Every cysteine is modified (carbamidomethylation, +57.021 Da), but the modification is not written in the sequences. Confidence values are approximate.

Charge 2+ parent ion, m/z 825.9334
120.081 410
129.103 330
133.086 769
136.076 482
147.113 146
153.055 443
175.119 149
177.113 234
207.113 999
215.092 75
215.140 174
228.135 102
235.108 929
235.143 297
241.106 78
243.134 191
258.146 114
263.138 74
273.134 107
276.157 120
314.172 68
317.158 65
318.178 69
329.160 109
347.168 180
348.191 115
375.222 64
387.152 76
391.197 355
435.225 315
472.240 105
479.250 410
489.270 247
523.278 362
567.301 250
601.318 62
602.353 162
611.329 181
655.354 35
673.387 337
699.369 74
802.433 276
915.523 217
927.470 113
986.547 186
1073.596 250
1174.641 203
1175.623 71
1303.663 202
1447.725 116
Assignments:
imm F 120.081
y1-H2O 129.103
y1 147.113
a2 207.113
internal-IE-CO 215.140
internal-LN 228.135
b2 235.108
internal-IE 243.134
y2-H2O 258.146
y2 276.157
internal-ALE 314.172
b3 348.191
y3 375.222
y4-NH3 472.240
y4 489.270
y5 602.353
y6 673.387
y7 802.433
y8 915.523
y9 986.547
y10 1073.596
y11 1174.641
y12 1303.663
Proposed peptide: SFIETSALEALNVEK (prob. 99%)
Molecular formula: C73H119N17O26
Precursor error: +0.6 ppm
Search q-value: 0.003
Neutral mass: 1649.852 Da
Order not shown by the fragments: S1-F2

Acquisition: The sample material stems from Arabidopsis thaliana. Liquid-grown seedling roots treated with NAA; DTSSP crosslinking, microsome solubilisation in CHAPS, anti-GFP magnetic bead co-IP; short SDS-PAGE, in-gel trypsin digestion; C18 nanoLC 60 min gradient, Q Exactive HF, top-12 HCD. Sample conditions: strain: Col-0; material: roots; treatment: naphthyl acetic acid; dose: 5 µM; time: 3 days after treatment (17 days growth); medium: 0.3x Murashige and Skoog, 1% sucrose, liquid; extract: anti-GFP co-immunoprecipitation of crosslinked microsomes. The proteins underwent trypsin digestion.